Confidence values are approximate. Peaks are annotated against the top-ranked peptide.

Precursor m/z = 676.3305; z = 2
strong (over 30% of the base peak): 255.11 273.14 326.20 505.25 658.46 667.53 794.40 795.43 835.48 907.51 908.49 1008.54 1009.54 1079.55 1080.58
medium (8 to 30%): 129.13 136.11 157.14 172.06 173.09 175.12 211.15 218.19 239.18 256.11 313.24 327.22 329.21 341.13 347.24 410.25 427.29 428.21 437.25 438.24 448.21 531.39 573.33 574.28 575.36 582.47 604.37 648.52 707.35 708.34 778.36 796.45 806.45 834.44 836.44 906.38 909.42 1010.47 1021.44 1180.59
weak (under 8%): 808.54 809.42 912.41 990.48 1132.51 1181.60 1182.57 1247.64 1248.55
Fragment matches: y2 +AK = 218.19 | y3 +E = 347.24 | y4 +T = 448.21 | y5 +G = 505.25 | y6 +V = 604.37 | y7 +C = 707.35 | y8 +S = 794.40 | y9 +L = 907.51 | y10 +T = 1008.54 | y11 +A = 1079.55 | y12 +T = 1180.59 | b2 +NG = 172.06 | b3 +T = 273.14 | y1-H2O = 129.13 | y3-H2O = 329.21 | y10-H2O = 990.48 | y11-H2O++ = 531.39 | b3-H2O = 255.11 | b4-H2O = 326.20 | b5-H2O = 427.29 | parent-H2O++ = 667.53 | y7 isotope = 708.34 | y8 isotope = 795.43 | y9 isotope = 908.49 | y10 isotope = 1009.54 | y11 isotope = 1080.58 | y12 isotope = 1181.60
Plausible peptides:
* NGTATLSCVGTEAK (confidence 99%)
Mods: none
Molecular formula: C54H94N16O22S
Error: +1.1 ppm
Share of listed intensity explained: 61%
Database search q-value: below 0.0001
Protein: MORC family CW-type zinc finger protein 3 (Morc3, F7BJB9)
Location: 670-683
Taxon: Mus musculus
Precursor neutral mass: 1350.646 Da

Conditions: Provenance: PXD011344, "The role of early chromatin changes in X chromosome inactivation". Sample organism: Mus musculus. Protein digestion was performed with trypsin. Note that the data were acquired on Orbitrap Fusion with HCD fragmentation. The fragment scans are low resolution (about ±0.5 m/z).